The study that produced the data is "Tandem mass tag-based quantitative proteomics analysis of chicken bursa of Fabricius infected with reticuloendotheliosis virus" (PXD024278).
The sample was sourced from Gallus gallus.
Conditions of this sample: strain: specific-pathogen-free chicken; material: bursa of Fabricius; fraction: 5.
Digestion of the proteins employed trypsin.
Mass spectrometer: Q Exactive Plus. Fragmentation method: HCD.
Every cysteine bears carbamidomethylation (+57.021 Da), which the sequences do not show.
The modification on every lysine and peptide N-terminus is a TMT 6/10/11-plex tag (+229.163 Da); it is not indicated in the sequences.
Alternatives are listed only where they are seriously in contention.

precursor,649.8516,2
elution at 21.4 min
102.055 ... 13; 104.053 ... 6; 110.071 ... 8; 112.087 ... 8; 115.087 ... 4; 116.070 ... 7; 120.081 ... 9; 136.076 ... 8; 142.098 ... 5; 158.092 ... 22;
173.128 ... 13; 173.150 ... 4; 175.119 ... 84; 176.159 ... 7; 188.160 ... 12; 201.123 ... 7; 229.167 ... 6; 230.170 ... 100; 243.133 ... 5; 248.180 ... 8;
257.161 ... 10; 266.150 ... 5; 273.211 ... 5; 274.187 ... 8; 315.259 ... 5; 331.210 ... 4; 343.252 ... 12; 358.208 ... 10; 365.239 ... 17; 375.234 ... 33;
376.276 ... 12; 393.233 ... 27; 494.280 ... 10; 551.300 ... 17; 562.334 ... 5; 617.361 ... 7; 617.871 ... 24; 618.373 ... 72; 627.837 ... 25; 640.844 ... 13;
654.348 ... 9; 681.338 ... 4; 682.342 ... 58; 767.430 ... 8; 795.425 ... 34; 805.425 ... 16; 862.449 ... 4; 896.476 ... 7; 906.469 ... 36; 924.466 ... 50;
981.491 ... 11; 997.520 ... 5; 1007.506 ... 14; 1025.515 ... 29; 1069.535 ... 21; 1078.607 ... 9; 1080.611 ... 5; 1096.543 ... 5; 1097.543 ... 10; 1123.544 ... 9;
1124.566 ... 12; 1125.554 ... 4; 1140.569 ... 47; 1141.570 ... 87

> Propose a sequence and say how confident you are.
1) YTGMLETVR - confident, 99%

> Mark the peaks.
102.055 -> imm. E, 104.053 -> imm. M, 112.087 -> imm. R-NH3, 136.076 -> imm. Y, 158.092 -> y(1)-NH3, 173.128 -> int(TV-CO), 175.119 -> y(1), 201.123 -> int(TV), 230.170 -> intact tag, 243.133 -> int(LE), 257.161 -> y(2)-NH3, 274.187 -> y(2), 358.208 -> y(3)-NH3, 365.239 -> a(1), 375.234 -> y(3), 393.233 -> b(1), 494.280 -> b(2), 551.300 -> b(3), 617.361 -> y(5), 640.844 -> precursor-H2O++, 654.348 -> a(4), 682.342 -> b(4), 767.430 -> a(5), 795.425 -> b(5), 805.425 -> y(7), 896.476 -> a(6), 906.469 -> y(8), 924.466 -> b(6), 997.520 -> a(7), 1007.506 -> b(7)-H2O, 1025.515 -> b(7)

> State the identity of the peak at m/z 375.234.
m/z 375.234 is y(3): the last 3 residues (TVR), charge 1+.

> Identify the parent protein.
Myosin IXA (MYO9A, A0A8V0ZH49), residues 939 to 947 (shared; other genes: 1).